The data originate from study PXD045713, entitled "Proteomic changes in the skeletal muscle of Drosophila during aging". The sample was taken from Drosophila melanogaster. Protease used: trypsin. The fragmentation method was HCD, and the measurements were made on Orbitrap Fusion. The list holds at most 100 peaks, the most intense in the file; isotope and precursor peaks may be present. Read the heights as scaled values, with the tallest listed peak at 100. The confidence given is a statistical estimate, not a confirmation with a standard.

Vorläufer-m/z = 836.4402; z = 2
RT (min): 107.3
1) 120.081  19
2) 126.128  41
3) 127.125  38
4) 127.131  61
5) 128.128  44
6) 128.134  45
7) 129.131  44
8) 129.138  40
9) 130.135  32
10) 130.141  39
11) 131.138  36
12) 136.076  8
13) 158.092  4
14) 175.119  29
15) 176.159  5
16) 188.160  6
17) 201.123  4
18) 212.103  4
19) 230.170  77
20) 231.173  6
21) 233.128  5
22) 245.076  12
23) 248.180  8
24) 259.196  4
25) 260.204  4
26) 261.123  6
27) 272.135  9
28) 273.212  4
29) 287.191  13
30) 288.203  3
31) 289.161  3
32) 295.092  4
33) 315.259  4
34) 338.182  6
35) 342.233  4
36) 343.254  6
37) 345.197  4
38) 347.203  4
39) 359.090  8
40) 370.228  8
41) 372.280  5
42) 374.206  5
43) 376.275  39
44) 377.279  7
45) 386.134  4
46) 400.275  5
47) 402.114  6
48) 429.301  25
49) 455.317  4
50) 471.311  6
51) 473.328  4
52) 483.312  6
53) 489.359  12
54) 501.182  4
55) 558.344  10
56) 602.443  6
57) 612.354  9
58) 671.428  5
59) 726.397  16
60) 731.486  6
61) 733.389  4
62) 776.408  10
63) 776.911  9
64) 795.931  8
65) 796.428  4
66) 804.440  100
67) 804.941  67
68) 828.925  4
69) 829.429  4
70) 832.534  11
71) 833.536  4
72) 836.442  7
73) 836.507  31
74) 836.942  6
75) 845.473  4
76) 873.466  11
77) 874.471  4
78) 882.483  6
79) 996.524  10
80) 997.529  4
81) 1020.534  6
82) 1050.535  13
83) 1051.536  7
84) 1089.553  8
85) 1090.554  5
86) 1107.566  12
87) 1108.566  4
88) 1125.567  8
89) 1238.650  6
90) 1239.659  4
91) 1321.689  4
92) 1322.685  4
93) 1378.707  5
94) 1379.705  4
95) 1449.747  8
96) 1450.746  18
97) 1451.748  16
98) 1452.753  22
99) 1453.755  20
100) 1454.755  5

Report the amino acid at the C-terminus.
Arginine, written R.

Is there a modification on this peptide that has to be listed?
Yes, this peptide has a TMT 6/10/11-plex tag on the N-terminus and oxidation on M2.

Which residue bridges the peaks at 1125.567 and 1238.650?
Here the gap is 113.083, a match for leucine or isoleucine (L/I) with its residue mass of 113.084.

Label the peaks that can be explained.
imm F (120.08), tag reporter (126.13), tag reporter (127.13), tag reporter (127.13), tag reporter (128.13), tag reporter (128.13), tag reporter (129.13), tag reporter (129.14), tag reporter (130.14), tag reporter (130.14), tag reporter (131.14), y1-NH3+ (158.09), y1+ (175.12), whole tag (230.17), whole tag 13C (231.17), a1+ (259.20), y2-NH3+ (272.14), b1+ (287.19), y2+ (289.16), b2-CH4SO+ (370.23), b3-CH4SO+ (483.31), b4-CH4SO+ (612.35), b5-CH4SO+ (726.40), precursor-CH4SO++ (804.44), precursor-CH4SO++ 13C (804.94), precursor++ (836.44), precursor++ 13C (836.94), b6-CH4SO+ (873.47), b6-CH4SO+ 13C (874.47), y7+ (882.48), y8+ (996.52), y8+ 13C (997.53), b7-CH4SO+ (1020.53), y9-H2O+ (1107.57), y9-H2O+ 13C (1108.57), y9+ (1125.57), y10+ (1238.65), y10+ 13C (1239.66), y11-CH4SO+ (1321.69), y11-CH4SO+ 13C (1322.69)

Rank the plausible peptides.
[TMT6plex]-GM[Oxidation]IENFFSIVNR
Posterior probability: 0.99

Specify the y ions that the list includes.
y1, y2, y7, y8, y9 and y10.

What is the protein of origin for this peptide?
Trehalase (Treh, Q9W2M2), residues 220 to 231 (shared; other genes: 1).